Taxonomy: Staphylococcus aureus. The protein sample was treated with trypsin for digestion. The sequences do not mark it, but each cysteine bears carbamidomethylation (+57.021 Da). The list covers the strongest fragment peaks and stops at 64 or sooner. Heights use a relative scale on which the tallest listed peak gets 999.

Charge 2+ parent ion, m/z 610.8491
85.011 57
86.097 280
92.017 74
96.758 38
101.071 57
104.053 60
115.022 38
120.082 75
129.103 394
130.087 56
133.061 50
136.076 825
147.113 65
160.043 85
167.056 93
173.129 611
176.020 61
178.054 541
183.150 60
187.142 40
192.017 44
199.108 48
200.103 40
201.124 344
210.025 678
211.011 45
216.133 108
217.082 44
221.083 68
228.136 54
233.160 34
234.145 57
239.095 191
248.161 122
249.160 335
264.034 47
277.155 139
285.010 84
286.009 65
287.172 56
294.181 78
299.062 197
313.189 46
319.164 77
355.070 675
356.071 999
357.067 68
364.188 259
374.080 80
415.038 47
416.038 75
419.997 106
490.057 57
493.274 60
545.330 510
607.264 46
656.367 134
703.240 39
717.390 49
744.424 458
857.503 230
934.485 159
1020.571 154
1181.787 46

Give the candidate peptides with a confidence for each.
SLYIAQPTISK
Probability: 99%
Not ruled out: -

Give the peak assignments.
86.097 -> L/I immonium | 101.071 -> Q immonium | 129.103 -> y1-H2O+ | 130.087 -> y1-NH3+ | 136.076 -> Y immonium | 147.113 -> y1+ | 173.129 -> a2+ | 201.124 -> b2+ | 216.133 -> y2-H2O+ | 234.145 -> y2+ | 313.189 -> IAQ internal | 364.188 -> b3+ | 545.330 -> y5+ | 656.367 -> y6-NH3+ | 744.424 -> y7+ | 857.503 -> y8+ | 1020.571 -> y9+

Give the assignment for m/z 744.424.
The peak at m/z 744.424 is y7+: the last 7 residues (AQPTISK), charge 1+.

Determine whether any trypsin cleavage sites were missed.
Zero.

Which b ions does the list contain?
b2 and b3.